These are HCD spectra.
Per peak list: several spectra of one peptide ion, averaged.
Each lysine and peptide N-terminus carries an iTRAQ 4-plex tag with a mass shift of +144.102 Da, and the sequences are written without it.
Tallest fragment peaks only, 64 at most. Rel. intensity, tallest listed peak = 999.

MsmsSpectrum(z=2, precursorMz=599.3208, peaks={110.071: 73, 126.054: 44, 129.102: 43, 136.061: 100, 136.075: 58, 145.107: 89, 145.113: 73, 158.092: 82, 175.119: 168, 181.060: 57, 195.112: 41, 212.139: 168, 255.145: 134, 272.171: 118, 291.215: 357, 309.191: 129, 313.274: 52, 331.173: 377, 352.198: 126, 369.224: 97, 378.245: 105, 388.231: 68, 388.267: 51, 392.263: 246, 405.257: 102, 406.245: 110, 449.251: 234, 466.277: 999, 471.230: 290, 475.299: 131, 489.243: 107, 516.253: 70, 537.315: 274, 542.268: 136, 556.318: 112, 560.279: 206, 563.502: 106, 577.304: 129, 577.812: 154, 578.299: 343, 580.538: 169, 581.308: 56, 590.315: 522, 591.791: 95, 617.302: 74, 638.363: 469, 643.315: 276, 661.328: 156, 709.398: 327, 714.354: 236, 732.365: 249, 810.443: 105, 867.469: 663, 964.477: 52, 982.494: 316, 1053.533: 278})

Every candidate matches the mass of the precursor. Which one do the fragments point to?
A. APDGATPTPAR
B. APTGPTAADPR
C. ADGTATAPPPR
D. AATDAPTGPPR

It's C: ADGTATAPPPR. Matched b and y fragment ions: 2 for A, 3 for B, 15 for C and 5 for D.

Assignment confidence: firm
Interpreted peaks: y1 at 175.119, y2 at 272.171, y3 at 369.224, y4 at 466.277, y5 at 537.315, y6 at 638.363, y7 at 709.398, y8 at 810.443, y9 at 867.469, y10 at 982.494, b2 at 331.173, b4 at 489.243, b5 at 560.279, b6 at 661.328, b7 at 732.365, y1-NH3 at 158.092, y2-NH3 at 255.145, y3-NH3 at 352.198, y4-NH3 at 449.251, y10-H2O at 964.477, b4-H2O at 471.230, b5-H2O at 542.268, b6-H2O at 643.315, b7-H2O at 714.354, p-H2O++ at 590.315, internal PP at 195.112, whole tag at 145.107